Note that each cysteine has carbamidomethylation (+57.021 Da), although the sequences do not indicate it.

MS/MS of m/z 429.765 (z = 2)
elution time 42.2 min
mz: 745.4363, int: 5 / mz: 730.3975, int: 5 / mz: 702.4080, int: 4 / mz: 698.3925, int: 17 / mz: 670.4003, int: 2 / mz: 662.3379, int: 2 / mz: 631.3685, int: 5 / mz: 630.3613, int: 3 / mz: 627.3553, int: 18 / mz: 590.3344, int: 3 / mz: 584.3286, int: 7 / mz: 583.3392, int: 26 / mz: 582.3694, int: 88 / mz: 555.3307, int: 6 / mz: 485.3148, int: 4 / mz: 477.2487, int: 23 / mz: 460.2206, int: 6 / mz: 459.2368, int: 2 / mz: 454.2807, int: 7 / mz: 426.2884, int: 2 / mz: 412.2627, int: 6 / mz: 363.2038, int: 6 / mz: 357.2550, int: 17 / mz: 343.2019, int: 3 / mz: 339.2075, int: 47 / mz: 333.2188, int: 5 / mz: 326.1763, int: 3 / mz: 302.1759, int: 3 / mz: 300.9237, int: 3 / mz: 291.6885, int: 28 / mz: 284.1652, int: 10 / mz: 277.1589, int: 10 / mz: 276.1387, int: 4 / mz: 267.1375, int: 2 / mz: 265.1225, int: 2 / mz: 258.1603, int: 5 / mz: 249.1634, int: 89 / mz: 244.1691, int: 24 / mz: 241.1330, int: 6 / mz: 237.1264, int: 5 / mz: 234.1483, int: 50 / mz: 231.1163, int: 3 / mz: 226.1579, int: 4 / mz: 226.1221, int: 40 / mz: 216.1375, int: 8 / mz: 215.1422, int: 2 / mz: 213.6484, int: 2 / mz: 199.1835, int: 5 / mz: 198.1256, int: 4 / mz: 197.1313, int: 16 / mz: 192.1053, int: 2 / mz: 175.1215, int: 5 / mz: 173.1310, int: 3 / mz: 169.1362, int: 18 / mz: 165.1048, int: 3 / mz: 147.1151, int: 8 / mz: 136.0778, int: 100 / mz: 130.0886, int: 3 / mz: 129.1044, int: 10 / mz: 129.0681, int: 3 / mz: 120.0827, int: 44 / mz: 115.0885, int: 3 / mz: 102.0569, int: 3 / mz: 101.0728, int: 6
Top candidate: LYPQLPK [secure, 99%]
Monoisotopic mass: 857.5011 Da | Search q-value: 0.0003 | Measured neutral mass: 857.515 Da | Order not shown by the fragments: none
Labelled peaks: immonium Q at 101.0728; y1-H2O at 129.1044; y1-NH3 at 130.0886; immonium Y at 136.0778; y1 at 147.1151; PQ-CO internal at 198.1256; PQ internal at 226.1221; y2-H2O at 226.1579; y2 at 244.1691; a2 at 249.1634; b2 at 277.1589; y5++ at 291.6885; PQL internal at 339.2075; y3 at 357.2550; y4 at 485.3148; y5 at 582.3694; y6 at 745.4363

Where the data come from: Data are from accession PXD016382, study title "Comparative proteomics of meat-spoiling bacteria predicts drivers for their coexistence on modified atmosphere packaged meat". Sample conditions: material: bacterial cells; medium: meat simulation medium; time: exponential growth phase. Cleaved with trypsin. Tandem mass spectra were obtained on Q Exactive HF-X by means of HCD fragmentation.